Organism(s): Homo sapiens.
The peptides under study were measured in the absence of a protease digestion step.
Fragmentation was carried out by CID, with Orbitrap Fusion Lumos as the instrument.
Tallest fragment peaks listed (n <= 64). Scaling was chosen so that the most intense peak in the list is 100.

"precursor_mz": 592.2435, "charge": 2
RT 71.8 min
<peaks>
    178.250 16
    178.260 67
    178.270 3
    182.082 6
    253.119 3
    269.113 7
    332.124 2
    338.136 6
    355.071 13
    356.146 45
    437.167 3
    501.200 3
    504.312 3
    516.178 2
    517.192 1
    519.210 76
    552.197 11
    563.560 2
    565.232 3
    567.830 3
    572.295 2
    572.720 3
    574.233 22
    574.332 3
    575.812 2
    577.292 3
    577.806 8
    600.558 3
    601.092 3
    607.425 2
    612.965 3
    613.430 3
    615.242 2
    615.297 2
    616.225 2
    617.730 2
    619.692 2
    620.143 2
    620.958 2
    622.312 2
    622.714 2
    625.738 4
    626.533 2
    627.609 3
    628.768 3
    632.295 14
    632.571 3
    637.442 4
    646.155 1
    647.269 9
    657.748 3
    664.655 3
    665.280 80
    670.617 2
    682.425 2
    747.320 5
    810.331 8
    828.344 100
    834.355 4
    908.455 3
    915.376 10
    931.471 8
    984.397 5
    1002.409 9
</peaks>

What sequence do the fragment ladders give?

The precursor has m/z 592.2435 and charge 2+, which gives a neutral mass of 1182.472 Da.

y ions in order from the C-terminus, measured from water plus a proton (19.018):
y1 182.082: +163.064 = Y
y2 269.113: +87.031 = S
y3 356.146: +87.033 = S
y4 519.210: +163.064 = Y
y5 632.295: +113.085 = L/I
y6 747.320: +115.025 = D
y7 834.355: +87.035 = S
End of the y ladder to MH+: 349.12 = a gap, perhaps W + Y

Reading the b ions from the N-terminus, with a proton (1.007) as the start:
b(n) 437.167: +436.160 = an unassigned stretch
b(n) 552.197: +115.030 = D
b(n) 665.280: +113.083 = L/I
b(n) 828.344: +163.064 = Y
b(n) 915.376: +87.032 = S
b(n) 1002.409: +87.033 = S
From the end of the b ladder to the whole peptide (MH+, less water): 163.06 = Y

The steps fix {349.12}SDLYSSY, where a mass stands for residues that they leave open. L = Leu or Ile.

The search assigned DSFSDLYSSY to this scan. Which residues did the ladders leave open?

349.12: DSF, 349.127 by calculation
Peptide mass: 1182.472 Da (calculated).

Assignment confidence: very high
Fragment ions: 182.082 = y1; 269.113 = y2; 356.146 = y3; 519.210 = y4; 632.295 = y5; 747.320 = y6; 834.355 = y7; 437.167 = b4; 552.197 = b5; 665.280 = b6; 828.344 = b7; 915.376 = b8; 1002.409 = b9; 338.136 = y3-H2O; 501.200 = y4-H2O; 332.124 = b3-H2O; 647.269 = b6-H2O; 810.331 = b7-H2O; 984.397 = b9-H2O